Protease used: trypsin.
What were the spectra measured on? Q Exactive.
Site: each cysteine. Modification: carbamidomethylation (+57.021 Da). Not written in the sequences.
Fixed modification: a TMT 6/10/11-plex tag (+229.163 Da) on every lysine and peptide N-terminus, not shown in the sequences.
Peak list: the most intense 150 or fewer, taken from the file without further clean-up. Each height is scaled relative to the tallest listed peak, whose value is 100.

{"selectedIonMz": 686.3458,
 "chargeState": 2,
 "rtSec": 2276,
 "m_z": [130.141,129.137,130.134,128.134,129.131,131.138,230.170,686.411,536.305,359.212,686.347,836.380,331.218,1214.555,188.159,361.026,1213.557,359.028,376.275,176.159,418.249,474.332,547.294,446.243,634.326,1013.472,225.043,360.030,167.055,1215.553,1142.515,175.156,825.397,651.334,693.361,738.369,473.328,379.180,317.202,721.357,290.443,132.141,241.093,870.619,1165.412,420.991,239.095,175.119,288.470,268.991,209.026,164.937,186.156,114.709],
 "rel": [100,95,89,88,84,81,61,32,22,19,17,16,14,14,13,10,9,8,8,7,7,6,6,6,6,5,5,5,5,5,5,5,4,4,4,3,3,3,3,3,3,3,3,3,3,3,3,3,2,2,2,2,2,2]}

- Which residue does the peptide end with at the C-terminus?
  Lysine, K.

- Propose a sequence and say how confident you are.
  ESTSSDCK
Match confidence: firm, 99%
Lower-ranked matches: none found

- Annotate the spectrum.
  reporter ion 128.134, reporter ion 129.131, reporter ion 129.137, reporter ion 130.134, reporter ion 130.141, reporter ion 131.138, reporter ion isotope 132.141, cleaved tag 230.170, a1+ 331.218, b1+ 359.212, y1+ 376.275, a2+ 418.249, b2+ 446.243, y2+ 536.305, b3+ 547.294, b4+ 634.326, y3+ 651.334, p++ 686.347, a5+ 693.361, b5+ 721.357, y4+ 738.369, y5+ 825.397, b6+ 836.380, y7+ 1013.472

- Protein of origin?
  Zinc finger protein 609 (ZNF609, O15014), residues 1185 to 1192.

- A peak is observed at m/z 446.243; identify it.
  The ion at m/z 446.243 is b2+, corresponding to the first 2 residues (ES), charge 1+.

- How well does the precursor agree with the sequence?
  Error in ppm: +1.2 (calculated m/z 686.3449).

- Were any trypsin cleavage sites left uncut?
  No, none.